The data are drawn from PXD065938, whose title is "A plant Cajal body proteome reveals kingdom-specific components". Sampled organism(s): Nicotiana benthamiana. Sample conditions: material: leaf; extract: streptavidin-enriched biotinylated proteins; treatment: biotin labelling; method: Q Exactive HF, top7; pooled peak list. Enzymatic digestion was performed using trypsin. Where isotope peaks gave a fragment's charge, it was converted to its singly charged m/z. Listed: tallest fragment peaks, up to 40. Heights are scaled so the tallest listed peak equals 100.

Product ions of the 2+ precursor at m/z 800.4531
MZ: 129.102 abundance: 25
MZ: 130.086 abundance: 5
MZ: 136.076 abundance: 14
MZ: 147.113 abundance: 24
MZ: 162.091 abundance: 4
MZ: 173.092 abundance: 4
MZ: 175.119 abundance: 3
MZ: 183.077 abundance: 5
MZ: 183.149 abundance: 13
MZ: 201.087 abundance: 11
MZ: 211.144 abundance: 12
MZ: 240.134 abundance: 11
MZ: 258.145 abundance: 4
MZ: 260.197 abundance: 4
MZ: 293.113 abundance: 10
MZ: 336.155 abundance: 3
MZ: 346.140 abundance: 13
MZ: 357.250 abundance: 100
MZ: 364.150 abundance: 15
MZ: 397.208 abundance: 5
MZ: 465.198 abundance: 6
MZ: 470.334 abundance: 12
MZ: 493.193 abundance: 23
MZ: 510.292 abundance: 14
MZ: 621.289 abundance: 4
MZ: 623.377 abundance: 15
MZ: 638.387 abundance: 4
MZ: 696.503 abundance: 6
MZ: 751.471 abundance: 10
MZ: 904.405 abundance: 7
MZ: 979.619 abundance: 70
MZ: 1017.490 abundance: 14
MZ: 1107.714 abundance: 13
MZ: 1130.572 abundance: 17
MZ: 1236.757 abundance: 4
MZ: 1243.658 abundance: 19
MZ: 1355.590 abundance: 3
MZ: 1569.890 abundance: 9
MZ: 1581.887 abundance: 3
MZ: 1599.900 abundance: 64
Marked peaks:
| m/z | ion |
|---|---|
| 147.113 | y1 +K |
| 260.197 | y2 +I |
| 357.250 | y3 +P |
| 470.334 | y4 +I |
| 696.503 | y6 +LI |
| 979.619 | y9 +PAD |
| 1107.714 | y10 +K |
| 1236.757 | y11 +E |
| 201.087 | b2 +[+26.0157]-SS |
| 364.150 | b3 +Y |
| 493.193 | b4 +E |
| 621.289 | b5 +K |
| 904.405 | b8 +PAD |
| 1017.490 | b9 +L |
| 1130.572 | b10 +I |
| 1243.658 | b11 +I |
| 129.102 | y1-H2O |
| 130.086 | y1-NH3 |
| 183.077 | b2-H2O |
| 346.140 | b3-H2O |
| 173.092 | a2 |
| 336.155 | a3 |
| 465.198 | a4 |
| 1599.900 | precursor |
| 183.149 | int IP-CO |
| 211.144 | int IP |
| 240.134 | int EK-H2O |
| 258.145 | int EK |
| 293.113 | int YE |
| 397.208 | int PADL |
| 510.292 | int PADLI |
| 623.377 | int PADLII |
| 136.076 | imm. Y |
Hits: {"[+26.0157]-SSYEKPADLIIPIK": "85%"}
Precursor mass error: -0.2 ppm; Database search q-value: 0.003; Source protein: Peptide-N4-(N-acetyl-beta- glucosaminyl)asparagine amidase A-like (LOC104220039, A0A1U7W3D8); Location: 194-207; Precursor neutral mass: 1598.892 Da